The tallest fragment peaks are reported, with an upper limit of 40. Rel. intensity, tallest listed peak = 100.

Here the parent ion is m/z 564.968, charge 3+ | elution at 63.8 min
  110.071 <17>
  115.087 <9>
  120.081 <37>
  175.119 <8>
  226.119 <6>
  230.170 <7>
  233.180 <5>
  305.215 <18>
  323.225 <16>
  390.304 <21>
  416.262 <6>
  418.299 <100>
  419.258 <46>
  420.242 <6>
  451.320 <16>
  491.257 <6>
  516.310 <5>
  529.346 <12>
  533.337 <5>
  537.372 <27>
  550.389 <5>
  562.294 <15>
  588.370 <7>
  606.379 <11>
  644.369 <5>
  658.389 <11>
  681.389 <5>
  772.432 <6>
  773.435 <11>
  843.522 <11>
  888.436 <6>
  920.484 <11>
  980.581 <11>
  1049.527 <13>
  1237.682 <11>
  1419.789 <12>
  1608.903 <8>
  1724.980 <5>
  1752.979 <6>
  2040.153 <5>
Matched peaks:
175.119,y1
416.262,y3
529.346,y4
658.389,y5
920.484,y7
1049.527,y8
419.258,b1
516.310,b2
644.369,b3
888.436,b5
120.081,Imm-F
305.215,intact tag
Rank 1: [+304.2071]-NPQEDFELIQR (prob. 99%)
Mods: a TMTpro tag on the N-terminus
Matched intensity: 33%
Bonds covered: 9 of 10
Protein's organism: Rattus norvegicus
Precursor neutral mass: 1691.882 Da
Residues the ladder does not order: I9-Q10

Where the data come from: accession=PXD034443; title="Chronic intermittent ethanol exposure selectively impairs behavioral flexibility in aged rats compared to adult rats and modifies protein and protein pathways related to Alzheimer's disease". The biological material was derived from Rattus norvegicus. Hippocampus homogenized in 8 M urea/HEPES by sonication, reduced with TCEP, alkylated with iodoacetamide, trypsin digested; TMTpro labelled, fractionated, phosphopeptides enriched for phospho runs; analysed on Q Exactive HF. Sample conditions: material: hippocampus; time: aged (70 weeks old at start); tmt mix: ethanol gavage and water gavage rats; fraction: 13. enzyme=trypsin. Measured on Q Exactive HF.